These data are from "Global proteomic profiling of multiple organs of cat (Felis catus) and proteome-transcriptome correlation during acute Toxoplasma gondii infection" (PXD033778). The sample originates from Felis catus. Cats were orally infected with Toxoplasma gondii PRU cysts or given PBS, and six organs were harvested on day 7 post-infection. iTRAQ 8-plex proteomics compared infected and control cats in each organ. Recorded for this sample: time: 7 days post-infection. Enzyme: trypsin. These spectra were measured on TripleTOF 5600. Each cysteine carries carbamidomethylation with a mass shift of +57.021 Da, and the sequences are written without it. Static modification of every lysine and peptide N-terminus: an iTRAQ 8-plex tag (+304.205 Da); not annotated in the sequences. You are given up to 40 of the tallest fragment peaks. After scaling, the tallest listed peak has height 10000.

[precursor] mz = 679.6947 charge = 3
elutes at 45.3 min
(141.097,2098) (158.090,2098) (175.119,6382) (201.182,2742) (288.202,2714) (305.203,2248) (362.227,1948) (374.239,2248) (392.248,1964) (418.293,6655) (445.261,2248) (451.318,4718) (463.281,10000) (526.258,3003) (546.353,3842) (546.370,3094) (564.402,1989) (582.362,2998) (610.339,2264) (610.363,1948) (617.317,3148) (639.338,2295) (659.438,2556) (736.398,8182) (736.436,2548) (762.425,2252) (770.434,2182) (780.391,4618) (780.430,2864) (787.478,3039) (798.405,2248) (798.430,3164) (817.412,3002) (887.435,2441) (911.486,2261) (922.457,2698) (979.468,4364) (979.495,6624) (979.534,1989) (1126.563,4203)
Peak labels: 158.090 [y1-NH3], 175.119 [y1], 392.248 [b1], 463.281 [b2], 526.258 [y4], 582.362 [a3], 610.339 [b3], 639.338 [y5], 736.398 [y6], 770.434 [a5], 780.430 [b5-H2O], 798.430 [b5], 922.457 [y8], 979.495 [y9], 1126.563 [y10]
Putative peptide: SAFSTLFGGEPLSYTR
ID confidence: almost certain
Theoretical neutral mass: 2036.0522 Da
Precursor error: +5.0 ppm
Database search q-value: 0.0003
Order taken from the database: S4-T5, G9-E10, S13-T15